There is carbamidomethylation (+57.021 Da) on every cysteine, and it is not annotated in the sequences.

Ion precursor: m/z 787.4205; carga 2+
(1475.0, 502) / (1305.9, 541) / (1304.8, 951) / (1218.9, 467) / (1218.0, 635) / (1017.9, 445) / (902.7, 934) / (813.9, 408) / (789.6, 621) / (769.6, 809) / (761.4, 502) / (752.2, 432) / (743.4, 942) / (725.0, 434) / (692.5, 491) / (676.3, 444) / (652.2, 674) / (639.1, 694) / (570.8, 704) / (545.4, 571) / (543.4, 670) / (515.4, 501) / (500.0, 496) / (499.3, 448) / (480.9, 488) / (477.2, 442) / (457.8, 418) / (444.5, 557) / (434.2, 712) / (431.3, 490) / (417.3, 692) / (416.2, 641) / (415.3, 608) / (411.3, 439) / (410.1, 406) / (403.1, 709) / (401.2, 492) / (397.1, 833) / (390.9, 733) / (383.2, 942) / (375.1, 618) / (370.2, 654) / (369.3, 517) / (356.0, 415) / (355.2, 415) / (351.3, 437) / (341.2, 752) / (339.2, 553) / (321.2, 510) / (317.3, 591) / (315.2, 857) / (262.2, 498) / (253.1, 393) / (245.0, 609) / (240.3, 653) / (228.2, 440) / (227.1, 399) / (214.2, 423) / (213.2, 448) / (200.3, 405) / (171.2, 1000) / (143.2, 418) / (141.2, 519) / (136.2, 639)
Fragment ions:
262.2	y2 +DK
434.2	y4 +AT
789.6	y7 +ELL
902.7	y8 +L
1304.8	y12
1475.0	y14 +GL
543.4	b6
1305.9	y12 isotope
Best hit: VGLSADELELLATDK [99%]
Molecular formula: C68H116N16O26 | Error: +1.1 ppm | Share of listed intensity explained: 15% | Source protein: Pseudouridine-5'-phosphate glycosidase (psuG, Q9RS16) | Taxon: Deinococcus radiodurans

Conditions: Digested with trypsin. MS/MS fragmentation: HCD. Fragment m/z values are accurate only to about 0.5.